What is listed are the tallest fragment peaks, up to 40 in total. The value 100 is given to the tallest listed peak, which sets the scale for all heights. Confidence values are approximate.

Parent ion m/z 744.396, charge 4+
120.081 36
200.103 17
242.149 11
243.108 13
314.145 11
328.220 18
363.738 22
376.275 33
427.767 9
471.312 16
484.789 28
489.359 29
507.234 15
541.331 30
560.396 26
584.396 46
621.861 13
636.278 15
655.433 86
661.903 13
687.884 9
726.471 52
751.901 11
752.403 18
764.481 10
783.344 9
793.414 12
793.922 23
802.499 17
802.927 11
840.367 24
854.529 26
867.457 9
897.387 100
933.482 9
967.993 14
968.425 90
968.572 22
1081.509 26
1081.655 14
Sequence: [TMT6plex]-AVALAAQNIQLGLSDAQIAGGFENMSR (confident, 99%)
Bond coverage: 14 of 26 | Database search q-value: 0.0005 | From protein: acetyl-CoA C-acetyltransferase (CTHT_0034340, G0S665) | Protein's organism: Chaetomium thermophilum | Measured neutral mass: 2973.555 Da | Stretches of unproven order: A1-A3, Q10-Q17, N24-R27
Fragment matches:
120.081 36 F immonium
200.103 17 internal AQ
242.149 11 internal IQ
243.108 13 internal QN
314.145 11 internal AQN
328.220 18 n/a
363.738 22 n/a
376.275 33 n/a
427.767 9 n/a
471.312 16 b3
484.789 28 n/a
489.359 29 n/a
507.234 15 y4
541.331 30 n/a
560.396 26 n/a
584.396 46 b4
621.861 13 n/a
636.278 15 y5
655.433 86 b5
661.903 13 n/a
687.884 9 n/a
726.471 52 b6
751.901 11 n/a
752.403 18 n/a
764.481 10 n/a
783.344 9 y6
793.414 12 n/a
793.922 23 n/a
802.499 17 n/a
802.927 11 n/a
840.367 24 y7
854.529 26 b7
867.457 9 n/a
897.387 100 y8
933.482 9 n/a
967.993 14 n/a
968.425 90 y9
968.572 22 b8
1081.509 26 y10
1081.655 14 b9

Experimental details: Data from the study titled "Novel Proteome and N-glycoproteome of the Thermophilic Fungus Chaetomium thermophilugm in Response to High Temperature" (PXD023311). Material from Thermochaetoides thermophila was analysed. Experimental condition: strain: CGMCC 3.17990; material: mycelium; medium: CCM medium; time: 3 days growth; temperature: 30, 50 and 55 °C mixed in one TMT set; fraction: 16. The proteins had been digested by trypsin. The mass spectrometer used was Q Exactive Plus, with HCD as the fragmentation method.